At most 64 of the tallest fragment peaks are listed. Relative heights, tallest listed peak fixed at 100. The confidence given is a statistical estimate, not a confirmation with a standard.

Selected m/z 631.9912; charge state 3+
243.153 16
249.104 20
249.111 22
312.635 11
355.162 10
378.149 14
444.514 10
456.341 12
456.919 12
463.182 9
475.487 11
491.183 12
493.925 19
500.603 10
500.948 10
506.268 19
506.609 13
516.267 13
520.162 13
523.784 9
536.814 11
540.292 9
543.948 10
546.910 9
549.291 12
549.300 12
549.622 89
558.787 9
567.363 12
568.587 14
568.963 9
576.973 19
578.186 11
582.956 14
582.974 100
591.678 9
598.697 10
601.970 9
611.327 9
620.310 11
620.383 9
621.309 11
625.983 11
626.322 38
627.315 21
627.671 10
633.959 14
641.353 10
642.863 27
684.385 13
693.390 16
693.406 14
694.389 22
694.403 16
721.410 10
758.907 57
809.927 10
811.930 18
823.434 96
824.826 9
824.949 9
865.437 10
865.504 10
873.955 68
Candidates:
- RLMVAKESRNVTMETE [0.90]
Mods: none | Molecular formula: C77H136N24O27S2 | Calculated monoisotopic mass: 1892.9448 Da | Precursor error: +3.7 ppm | Bond coverage: 5 of 15 | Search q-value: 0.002 | Source protein: Signal recognition particle 9 kDa protein (Srp9, P49962) | Protein positions: 71-86 | Measured neutral mass: 1892.952 Da | Order not fixed by the main ion series: R1-V11
Peak annotations:
243.153 16 ?
249.104 20 ?
249.111 22 y2
312.635 11 ?
355.162 10 ?
378.149 14 y3
444.514 10 ?
456.341 12 ?
456.919 12 ?
463.182 9 ?
475.487 11 ?
491.183 12 y4-H2O
493.925 19 ?
500.603 10 ?
500.948 10 ?
506.268 19 ?
506.609 13 ?
516.267 13 ?
520.162 13 ?
523.784 9 ?
536.814 11 ?
540.292 9 ?
543.948 10 ?
546.910 9 ?
549.291 12 ?
549.300 12 ?
549.622 89 ?
558.787 9 ?
567.363 12 ?
568.587 14 ?
568.963 9 ?
576.973 19 ?
578.186 11 ?
582.956 14 ?
582.974 100 ?
591.678 9 ?
598.697 10 ?
601.970 9 ?
611.327 9 ?
620.310 11 ?
620.383 9 ?
621.309 11 ?
625.983 11 p-H2O+++
626.322 38 p-NH3+++
627.315 21 ?
627.671 10 ?
633.959 14 ?
641.353 10 ?
642.863 27 b11++
684.385 13 b12-H2O++
693.390 16 b12++
693.406 14 ?
694.389 22 ?
694.403 16 ?
721.410 10 ?
758.907 57 b13++
809.927 10 ?
811.930 18 ?
823.434 96 b14++
824.826 9 ?
824.949 9 ?
865.437 10 b15-NH3++
865.504 10 ?
873.955 68 b15++

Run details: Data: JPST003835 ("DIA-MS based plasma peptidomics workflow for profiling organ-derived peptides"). The sample originates from Mus musculus. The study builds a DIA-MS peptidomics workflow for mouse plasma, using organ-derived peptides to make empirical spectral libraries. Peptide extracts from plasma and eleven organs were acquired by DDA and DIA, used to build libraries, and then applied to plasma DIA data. Sample details: material: pancreas; extract: endogenous peptide extract. The peptides were analyzed without enzymatic digestion. The experiment used timsTOF HT as its mass spectrometer.